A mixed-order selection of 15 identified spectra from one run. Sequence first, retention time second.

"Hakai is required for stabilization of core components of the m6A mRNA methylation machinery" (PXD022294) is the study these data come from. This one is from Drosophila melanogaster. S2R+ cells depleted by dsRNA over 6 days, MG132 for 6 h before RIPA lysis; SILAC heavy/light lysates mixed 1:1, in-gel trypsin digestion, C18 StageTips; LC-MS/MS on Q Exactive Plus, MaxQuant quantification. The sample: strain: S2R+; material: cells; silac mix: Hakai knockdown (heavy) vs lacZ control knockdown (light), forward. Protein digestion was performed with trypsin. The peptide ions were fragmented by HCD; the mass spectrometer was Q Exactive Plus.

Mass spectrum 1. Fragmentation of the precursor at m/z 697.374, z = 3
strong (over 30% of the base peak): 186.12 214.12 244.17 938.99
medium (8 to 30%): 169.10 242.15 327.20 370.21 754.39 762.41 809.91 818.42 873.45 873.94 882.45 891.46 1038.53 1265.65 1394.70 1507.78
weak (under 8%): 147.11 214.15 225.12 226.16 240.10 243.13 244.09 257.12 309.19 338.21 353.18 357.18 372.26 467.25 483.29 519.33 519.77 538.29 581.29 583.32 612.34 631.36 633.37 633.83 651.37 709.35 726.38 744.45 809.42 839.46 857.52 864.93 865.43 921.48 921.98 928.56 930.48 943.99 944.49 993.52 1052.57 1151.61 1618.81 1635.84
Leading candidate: NVLQQLENLFEENFKPK [99%]
Ion assignments: 147.11 = y1, 244.17 = y2, 372.26 = y3, 519.33 = y4, 633.37 = y5, 762.41 = y6, 891.46 = y7, 1038.53 = y8, 519.77 = y8(2+), 1151.61 = y9, 1265.65 = y10, 1394.70 = y11, 1507.78 = y12, 754.39 = y12(2+), 1635.84 = y13, 818.42 = y13(2+), 882.45 = y14(2+), 938.99 = y15(2+), 214.12 = b2, 327.20 = b3, 583.32 = b5, 1052.57 = b9, 226.16 = y2-H2O, 873.45 = y7-H2O, 1618.81 = y13-NH3, 809.42 = y13-H2O(2+), 809.91 = y13-NH3(2+), 873.94 = y14-NH3(2+), 930.48 = y15-NH3(2+), 309.19 = b3-H2O, 921.48 = b8-H2O, 186.12 = a2, 214.15 = internal LQ-CO, 225.12 = internal LE-H2O, 242.15 = internal LQ, 243.13 = internal LE, 244.09 = internal EN, 257.12 = internal QQ, 357.18 = internal LEN, 370.21 = internal LQQ, 483.29 = internal LQQL
RT (min): 154.1

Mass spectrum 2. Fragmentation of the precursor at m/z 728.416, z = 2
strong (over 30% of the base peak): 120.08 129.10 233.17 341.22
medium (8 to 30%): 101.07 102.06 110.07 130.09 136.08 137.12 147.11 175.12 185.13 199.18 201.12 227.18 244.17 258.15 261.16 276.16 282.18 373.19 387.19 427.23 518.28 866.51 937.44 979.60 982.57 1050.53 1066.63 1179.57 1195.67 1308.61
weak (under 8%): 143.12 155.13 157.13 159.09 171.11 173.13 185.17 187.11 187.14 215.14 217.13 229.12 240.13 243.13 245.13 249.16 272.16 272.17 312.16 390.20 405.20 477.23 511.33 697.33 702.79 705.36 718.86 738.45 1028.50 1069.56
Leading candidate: FIESLQNIGLPPK [99%]
Ion assignments: 147.11 = y1, 244.17 = y2, 341.22 = y3, 511.33 = y5, 738.45 = y7, 866.51 = y8, 979.60 = y9, 1066.63 = y10, 1195.67 = y11, 261.16 = b2, 390.20 = b3, 477.23 = b4, 129.10 = y1-H2O, 130.09 = y1-NH3, 233.17 = a2, 143.12 = internal IG-CO, 171.11 = internal IG, 173.13 = internal SL-CO, 201.12 = internal SL, 215.14 = internal IE-CO, 243.13 = internal IE, 101.07 = Q immonium, 102.06 = E immonium, 120.08 = F immonium
RT (min): 115.4

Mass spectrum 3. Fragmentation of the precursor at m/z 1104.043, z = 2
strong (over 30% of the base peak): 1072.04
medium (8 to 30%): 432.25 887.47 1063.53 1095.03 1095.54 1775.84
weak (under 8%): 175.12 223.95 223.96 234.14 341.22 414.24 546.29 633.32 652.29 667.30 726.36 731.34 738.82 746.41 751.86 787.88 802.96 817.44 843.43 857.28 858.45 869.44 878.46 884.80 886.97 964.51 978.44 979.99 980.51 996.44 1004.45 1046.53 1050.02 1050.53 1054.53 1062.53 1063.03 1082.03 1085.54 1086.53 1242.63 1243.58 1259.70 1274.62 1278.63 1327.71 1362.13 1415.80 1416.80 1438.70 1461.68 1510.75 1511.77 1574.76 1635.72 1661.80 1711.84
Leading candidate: TM[Oxidation]ADNNERPVVFALSNPTSK [99%]
Ion assignments: 234.14 = y2, 432.25 = y4, 546.29 = y5, 633.32 = y6, 746.41 = y7, 817.44 = y8, 964.51 = y9, 1259.70 = y12, 1415.80 = y13, 886.97 = y16(2+), 979.99 = y18(2+), 1243.58 = b11, 1461.68 = b13, 731.34 = b13(2+), 1574.76 = b14, 787.88 = b14(2+), 1661.80 = b15, 1775.84 = b16, 414.24 = y4-H2O, 878.46 = y16-NH3(2+), 1711.84 = b16-CH4SO, 1072.04 = precursor-CH4SO(2+), 1095.03 = precursor-H2O(2+), 1095.54 = precursor-NH3(2+), 887.47 = y16(2+) isotope, 1416.80 = y13 isotope
RT (min): 81.3

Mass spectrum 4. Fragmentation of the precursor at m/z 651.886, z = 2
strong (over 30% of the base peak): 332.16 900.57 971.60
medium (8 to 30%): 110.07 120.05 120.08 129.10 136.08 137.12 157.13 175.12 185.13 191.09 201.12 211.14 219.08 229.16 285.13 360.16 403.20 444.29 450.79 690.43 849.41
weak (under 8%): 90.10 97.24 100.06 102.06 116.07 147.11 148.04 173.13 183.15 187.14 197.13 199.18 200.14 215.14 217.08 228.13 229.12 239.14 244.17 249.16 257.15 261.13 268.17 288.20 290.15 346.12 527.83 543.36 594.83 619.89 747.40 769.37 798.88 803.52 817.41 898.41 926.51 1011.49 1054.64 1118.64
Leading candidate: ALM[Oxidation]APIFVGVIR [99%]
Ion assignments: 175.12 = y1, 288.20 = y2, 444.29 = y4, 543.36 = y5, 690.43 = y6, 803.52 = y7, 900.57 = y8, 450.79 = y8(2+), 971.60 = y9, 1118.64 = y10, 185.13 = b2, 332.16 = b3, 403.20 = b4, 1054.64 = y10-CH4SO, 268.17 = b3-CH4SO, 157.13 = a2, 619.89 = precursor-CH4SO(2+), 183.15 = internal PI-CO, 191.09 = internal M[Oxidation]A-CO, 211.14 = internal PI, 219.08 = internal M[Oxidation]A, 261.13 = internal LM[Oxidation], 120.08 = F immonium
RT (min): 127.3

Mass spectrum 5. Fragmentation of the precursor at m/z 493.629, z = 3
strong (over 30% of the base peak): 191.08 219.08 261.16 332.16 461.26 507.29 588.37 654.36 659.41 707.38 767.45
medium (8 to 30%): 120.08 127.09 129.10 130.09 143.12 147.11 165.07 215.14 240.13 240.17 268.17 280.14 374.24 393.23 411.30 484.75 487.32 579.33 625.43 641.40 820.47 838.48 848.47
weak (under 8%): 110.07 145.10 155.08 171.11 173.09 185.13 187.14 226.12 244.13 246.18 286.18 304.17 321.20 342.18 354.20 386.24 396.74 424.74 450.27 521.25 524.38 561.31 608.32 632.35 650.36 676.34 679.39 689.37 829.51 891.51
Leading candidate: AAHLVSAGIATLINK [99%]
Ion assignments: 147.11 = y1, 261.16 = y2, 374.24 = y3, 487.32 = y4, 588.37 = y5, 659.41 = y6, 829.51 = y8, 280.14 = b3, 393.23 = b4, 579.33 = b6, 650.36 = b7, 707.38 = b8, 354.20 = b8(2+), 820.47 = b9, 891.51 = b10, 129.10 = y1-H2O, 130.09 = y1-NH3, 244.13 = y2-NH3, 286.18 = y5-NH3(2+), 641.40 = y6-H2O, 321.20 = y6-H2O(2+), 561.31 = b6-H2O, 632.35 = b7-H2O, 689.37 = b8-H2O, 679.39 = a8, 110.07 = H immonium
Probably mixed in: M[Oxidation]AIFGGFVK/2 at m/z 493.26, with 219.08 = b2, 246.18 = y2, 332.16 = b3, 450.27 = y4, 507.29 = y5, 654.36 = y6, 767.45 = y7, 838.48 = y8
RT (min): 92.4

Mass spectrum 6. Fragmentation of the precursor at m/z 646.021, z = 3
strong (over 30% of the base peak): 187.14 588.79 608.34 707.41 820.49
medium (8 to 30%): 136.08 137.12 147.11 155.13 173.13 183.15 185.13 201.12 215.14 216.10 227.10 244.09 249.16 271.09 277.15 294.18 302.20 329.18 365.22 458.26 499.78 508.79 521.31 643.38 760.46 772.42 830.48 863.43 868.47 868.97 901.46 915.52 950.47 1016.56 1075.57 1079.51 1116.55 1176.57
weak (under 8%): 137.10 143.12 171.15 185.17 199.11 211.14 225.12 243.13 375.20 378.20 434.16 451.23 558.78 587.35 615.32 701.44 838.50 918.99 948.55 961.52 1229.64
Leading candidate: KVTGGSLEESQLVSGVAFK [99%]
Ion assignments: 147.11 = y1, 294.18 = y2, 365.22 = y3, 521.31 = y5, 608.34 = y6, 707.41 = y7, 820.49 = y8, 948.55 = y9, 643.38 = b7, 772.42 = b8, 901.46 = b9, 451.23 = b9(2+), 1116.55 = b11, 558.78 = b11(2+), 1229.64 = b12, 615.32 = b12(2+), 277.15 = y2-NH3, 211.14 = b2-NH3, 378.20 = b8-NH3(2+), 216.10 = internal TGG, 329.18 = internal SQL
RT (min): 91.7

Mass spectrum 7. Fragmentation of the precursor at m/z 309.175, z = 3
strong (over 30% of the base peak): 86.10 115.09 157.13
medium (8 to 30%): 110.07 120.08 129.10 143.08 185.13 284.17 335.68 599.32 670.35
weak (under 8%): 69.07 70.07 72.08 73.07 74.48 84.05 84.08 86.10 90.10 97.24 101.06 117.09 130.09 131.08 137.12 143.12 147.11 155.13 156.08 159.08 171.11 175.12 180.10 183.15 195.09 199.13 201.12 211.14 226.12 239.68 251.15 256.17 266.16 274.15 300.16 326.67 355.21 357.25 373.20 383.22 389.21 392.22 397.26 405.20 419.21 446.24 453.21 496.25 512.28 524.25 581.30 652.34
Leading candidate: AAIASDIHK [99%]
Ion assignments: 147.11 = y1, 284.17 = y2, 397.26 = y3, 199.13 = y3(2+), 512.28 = y4, 599.32 = y5, 300.16 = y5(2+), 670.35 = y6, 335.68 = y6(2+), 392.22 = y7(2+), 143.08 = b2, 256.17 = b3, 129.10 = y1-H2O, 130.09 = y1-NH3, 266.16 = y2-H2O, 581.30 = y5-H2O, 652.34 = y6-H2O, 326.67 = y6-H2O(2+), 383.22 = y7-H2O(2+), 115.09 = a2, 131.08 = internal AS-CO, 157.13 = internal AI-CO, 159.08 = internal AS, 185.13 = internal AI, 251.15 = internal IH, 453.21 = internal SDIH, 84.08 = K-NH3 immonium, 86.10 = L/I immonium, 110.07 = H immonium
RT (min): 21.9

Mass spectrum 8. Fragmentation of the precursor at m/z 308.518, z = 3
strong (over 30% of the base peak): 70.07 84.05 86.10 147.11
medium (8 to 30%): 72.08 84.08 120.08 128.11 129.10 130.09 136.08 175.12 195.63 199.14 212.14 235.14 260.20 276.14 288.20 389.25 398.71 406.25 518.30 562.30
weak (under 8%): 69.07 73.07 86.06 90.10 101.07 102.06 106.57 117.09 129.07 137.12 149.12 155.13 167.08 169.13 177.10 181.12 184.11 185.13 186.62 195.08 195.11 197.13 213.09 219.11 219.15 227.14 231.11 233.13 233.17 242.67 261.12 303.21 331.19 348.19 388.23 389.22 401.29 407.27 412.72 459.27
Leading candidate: KM[Oxidation]LQFIK [99%]
Ion assignments: 147.11 = y1, 260.20 = y2, 407.27 = y3, 276.14 = b2, 389.22 = b3, 195.11 = b3(2+), 129.10 = y1-H2O, 130.09 = y1-NH3, 518.30 = y4-NH3, 212.14 = b2-CH4SO, 84.05 = Q-NH3 immonium, 84.08 = K-NH3 immonium, 86.10 = L/I immonium, 101.07 = Q immonium, 120.08 = F immonium
RT (min): 38.0

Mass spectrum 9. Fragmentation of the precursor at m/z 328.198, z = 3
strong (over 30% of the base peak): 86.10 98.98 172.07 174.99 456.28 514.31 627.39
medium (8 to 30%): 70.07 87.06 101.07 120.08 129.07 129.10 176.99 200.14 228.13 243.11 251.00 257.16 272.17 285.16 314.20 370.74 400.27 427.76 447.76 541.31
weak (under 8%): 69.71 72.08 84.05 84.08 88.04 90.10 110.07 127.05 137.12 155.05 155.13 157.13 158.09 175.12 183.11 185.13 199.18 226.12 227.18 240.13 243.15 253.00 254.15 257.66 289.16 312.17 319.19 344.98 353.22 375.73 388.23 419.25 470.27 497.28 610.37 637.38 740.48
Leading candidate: AGNILNKPR [99%]
Ion assignments: 175.12 = y1, 272.17 = y2, 400.27 = y3, 514.31 = y4, 257.66 = y4(2+), 627.39 = y5, 314.20 = y5(2+), 740.48 = y6, 370.74 = y6(2+), 427.76 = y7(2+), 456.28 = y8(2+), 129.07 = b2, 243.11 = b3, 158.09 = y1-NH3, 497.28 = y4-NH3, 610.37 = y5-NH3, 419.25 = y7-NH3(2+), 447.76 = y8-NH3(2+), 101.07 = a2, 172.07 = internal GN, 199.18 = internal IL-CO, 200.14 = internal NI-CO, 227.18 = internal IL, 228.13 = internal NI, 243.15 = internal NK, 285.16 = internal GNI, 70.07 = P immonium, 84.08 = K-NH3 immonium, 86.10 = L/I immonium, 87.06 = N immonium
RT (min): 20.6

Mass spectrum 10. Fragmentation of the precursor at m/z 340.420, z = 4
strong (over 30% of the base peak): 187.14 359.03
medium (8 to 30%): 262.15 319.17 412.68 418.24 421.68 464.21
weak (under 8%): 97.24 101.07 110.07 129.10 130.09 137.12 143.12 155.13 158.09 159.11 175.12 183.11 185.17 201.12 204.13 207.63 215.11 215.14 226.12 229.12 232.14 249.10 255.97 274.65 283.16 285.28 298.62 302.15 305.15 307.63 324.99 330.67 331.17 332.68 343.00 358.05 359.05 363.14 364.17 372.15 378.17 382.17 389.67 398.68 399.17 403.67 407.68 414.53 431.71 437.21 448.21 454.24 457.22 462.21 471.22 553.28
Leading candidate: VEHHDHSVVSGR [99%]
Ion assignments: 175.12 = y1, 232.14 = y2, 319.17 = y3, 418.24 = y4, 229.12 = b2, 378.17 = b6(2+), 421.68 = b7(2+), 471.22 = b8(2+), 158.09 = y1-NH3, 215.11 = y2-NH3, 302.15 = y3-NH3, 412.68 = b7-H2O(2+), 462.21 = b8-H2O(2+), 201.12 = a2, 110.07 = H immonium
RT (min): 9.0

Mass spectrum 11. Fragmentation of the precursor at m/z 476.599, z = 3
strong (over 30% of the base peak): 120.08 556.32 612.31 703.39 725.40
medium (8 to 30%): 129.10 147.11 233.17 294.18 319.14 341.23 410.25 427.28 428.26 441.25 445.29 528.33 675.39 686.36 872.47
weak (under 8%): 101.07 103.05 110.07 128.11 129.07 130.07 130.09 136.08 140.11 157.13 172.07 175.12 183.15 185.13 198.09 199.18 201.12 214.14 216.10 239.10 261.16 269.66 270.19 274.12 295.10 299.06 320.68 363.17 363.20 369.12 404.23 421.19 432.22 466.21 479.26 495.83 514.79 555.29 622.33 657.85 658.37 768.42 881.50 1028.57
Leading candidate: RLASQFIGNFFK [99%]
Ion assignments: 147.11 = y1, 294.18 = y2, 441.25 = y3, 555.29 = y4, 612.31 = y5, 725.40 = y6, 363.20 = y6(2+), 872.47 = y7, 270.19 = b2, 341.23 = b3, 428.26 = b4, 556.32 = b5, 703.39 = b6, 129.10 = y1-H2O, 130.09 = y1-NH3, 410.25 = b4-H2O, 269.66 = b5-H2O(2+), 686.36 = b6-NH3, 528.33 = a5, 675.39 = a6, 157.13 = internal LA-CO, 172.07 = internal GN, 185.13 = internal LA, 198.09 = internal SQ-H2O, 216.10 = internal SQ, 233.17 = internal FI-CO, 261.16 = internal FI, 319.14 = internal GNF, 363.17 = internal SQF, 432.22 = internal FIGN, 466.21 = internal GNFF, 101.07 = Q immonium, 120.08 = F immonium
RT (min): 110.8

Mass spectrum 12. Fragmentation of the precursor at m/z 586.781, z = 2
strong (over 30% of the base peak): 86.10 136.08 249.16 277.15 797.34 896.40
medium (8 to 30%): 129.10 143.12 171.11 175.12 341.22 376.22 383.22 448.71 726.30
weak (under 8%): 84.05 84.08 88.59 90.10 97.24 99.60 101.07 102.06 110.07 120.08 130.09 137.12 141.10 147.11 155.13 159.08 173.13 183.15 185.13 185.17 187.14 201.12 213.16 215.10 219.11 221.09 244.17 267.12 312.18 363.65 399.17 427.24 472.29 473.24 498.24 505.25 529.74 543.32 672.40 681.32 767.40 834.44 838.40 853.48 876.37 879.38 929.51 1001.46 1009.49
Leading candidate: YLVAC[Nethylmaleimide]DAHR [99%]
Ion assignments: 175.12 = y1, 312.18 = y2, 383.22 = y3, 498.24 = y4, 726.30 = y5, 363.65 = y5(2+), 797.34 = y6, 399.17 = y6(2+), 896.40 = y7, 448.71 = y7(2+), 1009.49 = y8, 505.25 = y8(2+), 277.15 = b2, 376.22 = b3, 879.38 = y7-NH3, 249.16 = a2, 143.12 = internal VA-CO, 171.11 = internal VA, 185.17 = internal LV-CO, 213.16 = internal LV, 86.10 = L/I immonium, 110.07 = H immonium, 136.08 = Y immonium
RT (min): 52.9

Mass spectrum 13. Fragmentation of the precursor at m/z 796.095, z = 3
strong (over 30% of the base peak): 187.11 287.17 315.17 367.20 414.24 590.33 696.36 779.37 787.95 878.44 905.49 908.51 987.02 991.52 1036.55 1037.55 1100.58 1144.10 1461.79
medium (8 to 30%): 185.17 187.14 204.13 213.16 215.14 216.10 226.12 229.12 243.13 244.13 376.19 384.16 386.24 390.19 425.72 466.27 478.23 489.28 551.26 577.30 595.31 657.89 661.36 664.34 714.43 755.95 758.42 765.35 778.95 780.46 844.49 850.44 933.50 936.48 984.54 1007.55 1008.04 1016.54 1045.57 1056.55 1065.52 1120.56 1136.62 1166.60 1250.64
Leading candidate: VSGAVYGYKPDLVELVTEVYGK [99%]
Ion assignments: 204.13 = y2, 367.20 = y3, 466.27 = y4, 595.31 = y5, 696.36 = y6, 908.51 = y8, 1037.55 = y9, 1136.62 = y10, 1461.79 = y13, 905.49 = y16(2+), 987.02 = y17(2+), 1036.55 = y18(2+), 1100.58 = y20(2+), 1144.10 = y21(2+), 187.11 = b2, 244.13 = b3, 315.17 = b4, 414.24 = b5, 577.30 = b6, 1250.64 = b12, 226.12 = b3-H2O, 779.37 = b8-H2O, 287.17 = a4, 386.24 = a5, 185.17 = internal LV-CO, 213.16 = internal LV, 215.14 = internal EL-CO, 216.10 = internal SGA, 229.12 = internal DL, 243.13 = internal EL, 384.16 = internal YGY
RT (min): 150.0

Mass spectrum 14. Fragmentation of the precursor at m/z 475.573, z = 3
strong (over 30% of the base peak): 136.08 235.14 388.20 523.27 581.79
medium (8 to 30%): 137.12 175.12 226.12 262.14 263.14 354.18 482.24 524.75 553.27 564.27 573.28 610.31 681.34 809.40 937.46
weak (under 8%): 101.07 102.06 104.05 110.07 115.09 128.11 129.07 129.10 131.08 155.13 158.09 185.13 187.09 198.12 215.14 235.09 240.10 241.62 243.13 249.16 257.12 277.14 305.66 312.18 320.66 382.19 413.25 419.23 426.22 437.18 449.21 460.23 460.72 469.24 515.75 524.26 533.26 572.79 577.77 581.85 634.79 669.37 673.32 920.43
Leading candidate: YVPQQQASPNHR [99%]
Ion assignments: 175.12 = y1, 312.18 = y2, 426.22 = y3, 523.27 = y4, 262.14 = y4(2+), 610.31 = y5, 305.66 = y5(2+), 681.34 = y6, 809.40 = y7, 937.46 = y8, 469.24 = y8(2+), 533.26 = y9(2+), 581.79 = y10(2+), 388.20 = y10(3+), 263.14 = b2, 158.09 = y1-NH3, 920.43 = y8-NH3, 460.23 = y8-H2O(2+), 460.72 = y8-NH3(2+), 524.26 = y9-H2O(2+), 524.75 = y9-NH3(2+), 572.79 = y10-H2O(2+), 573.28 = y10-NH3(2+), 235.14 = a2, 198.12 = internal PQ-CO, 226.12 = internal PQ, 257.12 = internal QQ, 354.18 = internal PQQ, 482.24 = internal PQQQ, 553.27 = internal PQQQA, 101.07 = Q immonium, 110.07 = H immonium, 136.08 = Y immonium
RT (min): 17.9

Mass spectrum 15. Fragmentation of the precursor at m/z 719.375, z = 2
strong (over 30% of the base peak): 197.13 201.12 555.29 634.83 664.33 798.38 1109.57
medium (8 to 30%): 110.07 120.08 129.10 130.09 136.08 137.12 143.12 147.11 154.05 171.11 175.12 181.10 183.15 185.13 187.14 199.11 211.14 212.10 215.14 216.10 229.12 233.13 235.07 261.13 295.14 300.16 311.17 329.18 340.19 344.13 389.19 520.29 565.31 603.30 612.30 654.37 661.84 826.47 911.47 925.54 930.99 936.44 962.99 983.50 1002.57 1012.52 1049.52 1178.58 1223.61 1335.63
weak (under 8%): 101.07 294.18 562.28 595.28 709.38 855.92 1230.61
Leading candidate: LTNPTIYDMTIR [99%]
Ion assignments: 175.12 = y1, 520.29 = y4, 798.38 = y6, 911.47 = y7, 1012.52 = y8, 1109.57 = y9, 555.29 = y9(2+), 1223.61 = y10, 612.30 = y10(2+), 215.14 = b2, 329.18 = b3, 603.30 = y10-H2O(2+), 197.13 = b2-H2O, 311.17 = b3-H2O, 187.14 = a2, 171.11 = internal PT-CO, 181.10 = internal PT-H2O, 199.11 = internal PT, 212.10 = internal NP, 216.10 = internal TN, 136.08 = Y immonium
RT (min): 99.7